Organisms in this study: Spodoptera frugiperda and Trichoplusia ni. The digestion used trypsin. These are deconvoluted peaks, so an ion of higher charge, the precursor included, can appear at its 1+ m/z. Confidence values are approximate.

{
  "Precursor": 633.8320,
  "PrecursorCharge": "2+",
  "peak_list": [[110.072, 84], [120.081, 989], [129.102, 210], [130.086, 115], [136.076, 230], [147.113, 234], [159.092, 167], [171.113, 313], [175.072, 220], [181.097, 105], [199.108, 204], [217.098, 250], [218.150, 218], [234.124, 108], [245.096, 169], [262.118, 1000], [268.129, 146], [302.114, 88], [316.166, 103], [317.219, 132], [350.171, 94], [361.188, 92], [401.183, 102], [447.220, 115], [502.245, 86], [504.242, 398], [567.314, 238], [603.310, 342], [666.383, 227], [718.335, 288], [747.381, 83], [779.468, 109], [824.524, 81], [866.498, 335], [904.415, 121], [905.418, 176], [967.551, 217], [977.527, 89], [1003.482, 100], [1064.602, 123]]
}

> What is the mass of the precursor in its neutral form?
In daltons, 1265.649, from (m/z − 1.00728) × 2.

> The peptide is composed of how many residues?
Residue count: 12.

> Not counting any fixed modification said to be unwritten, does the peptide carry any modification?
No, nothing to report.

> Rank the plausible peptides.
DSPTSLVSYVAK - 99%

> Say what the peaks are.
129.10 [y1-H2O], 130.09 [y1-NH3], 136.08 [imm Y], 147.11 [y1], 175.07 [a2], 218.15 [y2], 317.22 [y3], 350.17 [int VSY], 567.31 [y5], 666.38 [y6], 779.47 [y7], 866.50 [y8], 967.55 [y9], 1064.60 [y10]

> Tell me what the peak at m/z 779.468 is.
For m/z 779.468, the assignment is y7: the last 7 residues (LVSYVAK), charge 1+.